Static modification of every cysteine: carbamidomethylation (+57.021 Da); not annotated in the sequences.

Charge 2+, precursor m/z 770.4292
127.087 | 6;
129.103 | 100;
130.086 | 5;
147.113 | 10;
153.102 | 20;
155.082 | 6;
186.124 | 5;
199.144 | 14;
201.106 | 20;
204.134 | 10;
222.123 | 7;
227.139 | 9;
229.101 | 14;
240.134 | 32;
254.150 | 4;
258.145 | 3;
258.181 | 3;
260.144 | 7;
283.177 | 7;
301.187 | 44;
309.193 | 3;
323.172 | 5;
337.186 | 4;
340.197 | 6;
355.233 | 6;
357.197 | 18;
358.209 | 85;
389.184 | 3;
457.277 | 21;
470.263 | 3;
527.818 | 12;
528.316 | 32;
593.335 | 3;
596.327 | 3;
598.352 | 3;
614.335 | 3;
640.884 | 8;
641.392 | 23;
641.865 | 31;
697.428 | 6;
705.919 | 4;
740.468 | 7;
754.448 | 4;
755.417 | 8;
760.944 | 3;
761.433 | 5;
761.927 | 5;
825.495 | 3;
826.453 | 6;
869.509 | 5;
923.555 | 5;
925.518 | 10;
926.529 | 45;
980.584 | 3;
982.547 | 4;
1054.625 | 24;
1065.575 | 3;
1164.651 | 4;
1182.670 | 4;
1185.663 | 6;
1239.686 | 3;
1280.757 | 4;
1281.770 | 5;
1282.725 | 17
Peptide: no confident match
Precursor neutral mass: 1538.844 Da

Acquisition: Proteins were cut into peptides with trypsin. Measured on Q Exactive (HCD).